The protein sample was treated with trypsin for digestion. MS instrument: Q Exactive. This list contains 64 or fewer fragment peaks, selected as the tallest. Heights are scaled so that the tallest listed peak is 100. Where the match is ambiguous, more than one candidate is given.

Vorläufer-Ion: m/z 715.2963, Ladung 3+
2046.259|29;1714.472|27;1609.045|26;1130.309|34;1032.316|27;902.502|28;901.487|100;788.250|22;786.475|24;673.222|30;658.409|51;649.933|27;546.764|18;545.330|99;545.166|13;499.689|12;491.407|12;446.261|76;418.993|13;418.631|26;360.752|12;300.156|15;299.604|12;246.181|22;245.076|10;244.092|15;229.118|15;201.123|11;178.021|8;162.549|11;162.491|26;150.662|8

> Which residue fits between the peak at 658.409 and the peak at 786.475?
They sit 128.066 apart, and that matches glutamine (Q) (residue mass 128.059).

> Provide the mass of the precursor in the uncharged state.
Neutral mass = 3 × (m/z − 1.00728) = 2142.867 Da.

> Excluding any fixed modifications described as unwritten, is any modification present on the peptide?
The answer is yes: phosphorylation on S3 and carbamidomethylation on C4.

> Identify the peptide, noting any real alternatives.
{"ADS(ph)C(cam)EQDEDIDQIVAEVK": "99%"}

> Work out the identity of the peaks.
y8 at 901.49, y5 at 545.33, y4 at 446.26, y6 at 658.41, b9 at 1130.31, b6-H3PO4 at 673.22, b9-H3PO4 at 1032.32, y7 at 786.48, b7-H3PO4 at 788.25, y2 at 246.18, internal QD at 244.09, internal VAE at 300.16, internal DI at 229.12, b5-H3PO4 at 545.17, internal DI-CO at 201.12, internal DE at 245.08

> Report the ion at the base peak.
What appears at m/z 901.487 is y8, namely the last 8 residues (DQIVAEVK), charge 1+.

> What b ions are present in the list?
b9.